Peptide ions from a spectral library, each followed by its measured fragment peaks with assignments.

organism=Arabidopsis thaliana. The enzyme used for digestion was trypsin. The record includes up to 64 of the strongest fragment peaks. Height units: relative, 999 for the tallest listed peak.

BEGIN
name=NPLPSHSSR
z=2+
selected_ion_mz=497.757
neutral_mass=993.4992
# ProductMz  norm. int.  label
783.41  80  y(7)+
752.37  17
731.42  14
670.33  999  y(6)+
653.30  13  y(6)-NH3+
652.31  24
648.92  15
619.81  15
573.27  62  y(5)+
544.27  14
486.24  14
480.73  24
460.22  22
426.24  15
349.18  18  y(3)+
335.67  85  y(6)++
325.19  112  b(3)+
308.16  146  b(3)-NH3+
291.13  52
266.15  62
225.10  14  internal-SH
220.14  23
212.10  60  b(2)+
210.76  10
195.08  47  b(2)-NH3+
185.06  17
184.11  10  a(2)+
183.15  21
175.12  12  y(1)+
147.11  12
END
Confidence: 99%